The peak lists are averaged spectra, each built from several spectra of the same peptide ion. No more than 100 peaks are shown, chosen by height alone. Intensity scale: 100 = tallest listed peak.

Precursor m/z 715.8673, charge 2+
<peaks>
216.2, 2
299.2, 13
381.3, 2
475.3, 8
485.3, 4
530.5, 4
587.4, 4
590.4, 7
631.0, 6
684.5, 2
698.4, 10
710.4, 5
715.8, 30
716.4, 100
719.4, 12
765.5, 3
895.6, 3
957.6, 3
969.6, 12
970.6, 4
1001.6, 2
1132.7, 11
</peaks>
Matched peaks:
ion	m/z
y4+	475.3
y5+ +D	590.4
y6+ +E	719.4
y8+ +LH	969.6
y8++	485.3
y9+ +Y	1132.7
y10++ +Q	631.0
b3+ +GLQ	299.2
a6+	684.5
y8+ isotope	970.6
Match: GLQYLHEDSQLK
How sure: 99%
Calculated monoisotopic mass: 1429.7201 Da
Cleavages seen: 6 of 11
Order not shown by the fragments: G1-L2, L5-H6, S9-K12

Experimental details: Material from Zea mays was analysed. Which fragmentation method? HCD. Expect fragment mass errors of up to 0.5 m/z.